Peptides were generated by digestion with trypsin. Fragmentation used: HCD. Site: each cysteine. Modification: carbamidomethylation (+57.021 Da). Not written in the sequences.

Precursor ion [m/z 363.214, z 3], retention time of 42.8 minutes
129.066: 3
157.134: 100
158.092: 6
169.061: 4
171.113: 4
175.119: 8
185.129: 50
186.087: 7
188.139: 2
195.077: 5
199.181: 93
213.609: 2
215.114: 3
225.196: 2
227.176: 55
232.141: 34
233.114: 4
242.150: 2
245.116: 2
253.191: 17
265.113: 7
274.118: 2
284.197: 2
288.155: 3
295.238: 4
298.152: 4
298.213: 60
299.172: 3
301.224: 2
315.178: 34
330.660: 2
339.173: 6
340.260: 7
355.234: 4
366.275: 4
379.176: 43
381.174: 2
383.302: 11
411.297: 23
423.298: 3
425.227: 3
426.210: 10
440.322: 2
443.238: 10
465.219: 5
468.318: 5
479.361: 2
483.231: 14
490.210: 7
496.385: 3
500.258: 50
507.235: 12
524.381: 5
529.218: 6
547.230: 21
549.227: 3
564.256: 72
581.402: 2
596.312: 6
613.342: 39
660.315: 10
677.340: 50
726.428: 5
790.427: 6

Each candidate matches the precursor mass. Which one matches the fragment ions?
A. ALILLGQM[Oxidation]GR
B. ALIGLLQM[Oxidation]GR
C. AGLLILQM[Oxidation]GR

ALILLGQM[Oxidation]GR (A). Matched ions (b and y): 13 for A, 10 for B and 9 for C.

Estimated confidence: very strong, 99%
Fragment ions: 157.134 [a2+], 158.092 [y1-NH3+], 171.113 [internal LG], 175.119 [y1+], 185.129 [b2+], 186.087 [internal GQ], 199.181 [internal LI-CO], 215.114 [y2-NH3+], 227.176 [internal LI], 232.141 [y2+], 274.118 [y5-NH3++], 284.197 [internal LLG], 298.213 [b3+], 299.172 [internal LGQ], 315.178 [y3-CH4SO+], 330.660 [y6-NH3++], 339.173 [y6++], 340.260 [internal LIL], 379.176 [y3+], 383.302 [a4+], 411.297 [b4+], 443.238 [y4-CH4SO+], 490.210 [y4-NH3+], 496.385 [a5+], 500.258 [y5-CH4SO+], 507.235 [y4+], 524.381 [b5+], 547.230 [y5-NH3+], 564.256 [y5+], 581.402 [b6+], 613.342 [y6-CH4SO+], 660.315 [y6-NH3+], 677.340 [y6+], 726.428 [y7-CH4SO+], 790.427 [y7+]